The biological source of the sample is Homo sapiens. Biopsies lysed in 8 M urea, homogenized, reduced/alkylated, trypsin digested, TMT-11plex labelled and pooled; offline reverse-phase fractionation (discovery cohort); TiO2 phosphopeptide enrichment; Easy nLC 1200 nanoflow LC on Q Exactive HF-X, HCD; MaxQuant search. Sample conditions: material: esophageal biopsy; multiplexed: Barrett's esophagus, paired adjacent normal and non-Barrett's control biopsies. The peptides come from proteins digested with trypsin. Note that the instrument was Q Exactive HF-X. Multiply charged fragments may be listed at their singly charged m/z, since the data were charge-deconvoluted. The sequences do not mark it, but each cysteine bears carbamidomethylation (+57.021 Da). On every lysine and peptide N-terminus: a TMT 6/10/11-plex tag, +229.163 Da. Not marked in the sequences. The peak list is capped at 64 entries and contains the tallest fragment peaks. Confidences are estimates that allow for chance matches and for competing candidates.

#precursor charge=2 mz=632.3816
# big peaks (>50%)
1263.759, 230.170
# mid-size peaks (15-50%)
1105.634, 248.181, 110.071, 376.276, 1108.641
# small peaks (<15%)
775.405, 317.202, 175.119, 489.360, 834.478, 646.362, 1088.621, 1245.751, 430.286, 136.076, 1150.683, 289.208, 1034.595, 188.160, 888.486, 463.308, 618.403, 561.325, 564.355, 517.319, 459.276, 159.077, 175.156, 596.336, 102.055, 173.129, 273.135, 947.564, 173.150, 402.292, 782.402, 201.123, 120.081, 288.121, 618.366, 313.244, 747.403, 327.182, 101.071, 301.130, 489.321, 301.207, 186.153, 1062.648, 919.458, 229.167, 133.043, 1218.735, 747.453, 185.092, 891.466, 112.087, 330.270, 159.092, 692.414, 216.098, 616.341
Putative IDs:
  SLSEEIK [95%]
Modifications: only the fixed ones | Formula: C50[13C]8H100N10[15N]2O18 | Calculated mass: 1262.7488 Da | Bonds covered: 6 of 6 | Precursor neutral mass: 1262.749 Da
Peak annotations: imm(E) (102.055) | intact tag (230.170) | a1 (289.208) | b1 (317.202) | y1 (376.276) | a2 (402.292) | b2 (430.286) | a3 (489.321) | y2 (489.360) | b3 (517.319) | a4 (618.366) | y3 (618.403) | b4 (646.362) | b5 (775.405) | y5 (834.478) | b6 (888.486) | y6 (947.564) | precursor (1263.759)